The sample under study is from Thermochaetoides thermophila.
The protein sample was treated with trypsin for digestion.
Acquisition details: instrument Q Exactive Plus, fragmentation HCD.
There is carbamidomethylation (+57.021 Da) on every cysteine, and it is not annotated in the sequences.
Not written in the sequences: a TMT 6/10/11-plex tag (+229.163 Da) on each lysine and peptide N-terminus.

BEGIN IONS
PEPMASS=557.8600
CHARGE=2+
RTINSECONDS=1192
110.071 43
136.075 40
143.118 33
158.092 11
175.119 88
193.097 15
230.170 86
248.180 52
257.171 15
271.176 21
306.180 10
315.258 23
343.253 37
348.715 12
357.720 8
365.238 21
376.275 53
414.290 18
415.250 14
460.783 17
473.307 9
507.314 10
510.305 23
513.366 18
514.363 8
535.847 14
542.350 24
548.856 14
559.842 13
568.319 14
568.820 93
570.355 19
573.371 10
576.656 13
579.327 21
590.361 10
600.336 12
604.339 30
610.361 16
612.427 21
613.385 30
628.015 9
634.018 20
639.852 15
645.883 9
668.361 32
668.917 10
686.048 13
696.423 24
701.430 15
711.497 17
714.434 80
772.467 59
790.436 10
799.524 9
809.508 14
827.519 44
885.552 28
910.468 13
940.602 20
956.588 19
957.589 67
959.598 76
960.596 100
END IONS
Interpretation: LAQATILR, probability 99%
Modifications: only the fixed ones
Precursor error: -1.6 ppm
Share of listed intensity explained: 36%
Protein's organism: Chaetomium thermophilum
Measured neutral mass: 1113.705 Da
Labelled peaks:
158.092: y1-NH3+
175.119: y1+
230.170: cleaved tag
271.176: y2-NH3+
315.258: a1+
343.253: b1+
414.290: b2+
542.350: b3+
548.856: p-H2O++
573.371: y5+
613.385: b4+
696.423: b5-H2O+
701.430: y6+
714.434: b5+
772.467: y7+
799.524: a6+
809.508: b6-H2O+
827.519: b6+
940.602: b7+